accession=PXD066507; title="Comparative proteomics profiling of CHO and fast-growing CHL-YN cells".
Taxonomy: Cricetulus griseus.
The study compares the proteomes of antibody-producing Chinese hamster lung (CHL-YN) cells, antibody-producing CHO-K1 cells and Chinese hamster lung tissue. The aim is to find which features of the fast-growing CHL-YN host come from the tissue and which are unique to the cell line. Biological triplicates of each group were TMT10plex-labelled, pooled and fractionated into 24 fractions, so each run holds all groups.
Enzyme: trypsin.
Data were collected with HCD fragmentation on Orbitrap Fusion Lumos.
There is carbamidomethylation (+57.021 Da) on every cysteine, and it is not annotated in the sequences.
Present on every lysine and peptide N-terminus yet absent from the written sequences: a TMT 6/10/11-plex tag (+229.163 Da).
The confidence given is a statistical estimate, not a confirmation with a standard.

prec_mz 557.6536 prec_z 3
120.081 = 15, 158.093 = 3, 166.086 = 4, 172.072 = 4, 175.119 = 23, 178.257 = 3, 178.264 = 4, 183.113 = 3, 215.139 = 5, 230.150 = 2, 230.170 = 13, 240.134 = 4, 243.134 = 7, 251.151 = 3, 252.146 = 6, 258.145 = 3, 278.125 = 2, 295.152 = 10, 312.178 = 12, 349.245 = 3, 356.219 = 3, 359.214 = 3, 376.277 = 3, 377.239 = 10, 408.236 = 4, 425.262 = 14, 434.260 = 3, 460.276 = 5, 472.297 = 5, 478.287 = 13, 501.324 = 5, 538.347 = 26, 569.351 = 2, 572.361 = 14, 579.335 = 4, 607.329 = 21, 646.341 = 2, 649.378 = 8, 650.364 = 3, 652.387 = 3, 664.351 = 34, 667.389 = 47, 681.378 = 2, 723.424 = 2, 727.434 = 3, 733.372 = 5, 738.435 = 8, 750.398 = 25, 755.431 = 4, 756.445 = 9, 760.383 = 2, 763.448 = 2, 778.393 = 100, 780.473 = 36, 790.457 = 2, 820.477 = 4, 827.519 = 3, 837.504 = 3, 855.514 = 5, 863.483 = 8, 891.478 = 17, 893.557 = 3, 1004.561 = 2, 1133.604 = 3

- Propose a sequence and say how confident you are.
  FTEGNILELLHR
Confidence in the match: very strong, 99%
Other candidates: none close

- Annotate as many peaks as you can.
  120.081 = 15 imm F, 158.093 = 3 y1-NH3, 166.086 = 4 unassigned, 172.072 = 4 int(GN), 175.119 = 23 y1, 178.257 = 3 unassigned, 178.264 = 4 unassigned, 183.113 = 3 unassigned, 215.139 = 5 int(LE-CO), 230.150 = 2 unassigned, 230.170 = 13 tag ion, 240.134 = 4 unassigned, 243.134 = 7 int(LE), 251.151 = 3 int(LH), 252.146 = 6 unassigned, 258.145 = 3 unassigned, 278.125 = 2 unassigned, 295.152 = 10 y2-NH3, 312.178 = 12 y2, 349.245 = 3 a1, 356.219 = 3 int(ILE), 359.214 = 3 unassigned, 376.277 = 3 unassigned, 377.239 = 10 b1, 408.236 = 4 y3-NH3, 425.262 = 14 y3, 434.260 = 3 unassigned, 460.276 = 5 b2-H2O, 472.297 = 5 unassigned, 478.287 = 13 b2, 501.324 = 5 unassigned, 538.347 = 26 y4, 569.351 = 2 unassigned, 572.361 = 14 unassigned, 579.335 = 4 a3, 607.329 = 21 b3, 646.341 = 2 b4-H2O, 649.378 = 8 y5-H2O, 650.364 = 3 y5-NH3, 652.387 = 3 unassigned, 664.351 = 34 b4, 667.389 = 47 y5, 681.378 = 2 unassigned, 723.424 = 2 unassigned, 727.434 = 3 unassigned, 733.372 = 5 unassigned, 738.435 = 8 unassigned, 750.398 = 25 a5, 755.431 = 4 unassigned, 756.445 = 9 unassigned, 760.383 = 2 b5-H2O, 763.448 = 2 y6-NH3, 778.393 = 100 b5, 780.473 = 36 y6, 790.457 = 2 unassigned, 820.477 = 4 unassigned, 827.519 = 3 unassigned, 837.504 = 3 unassigned, 855.514 = 5 unassigned, 863.483 = 8 a6, 891.478 = 17 b6, 893.557 = 3 y7, 1004.561 = 2 b7, 1133.604 = 3 b8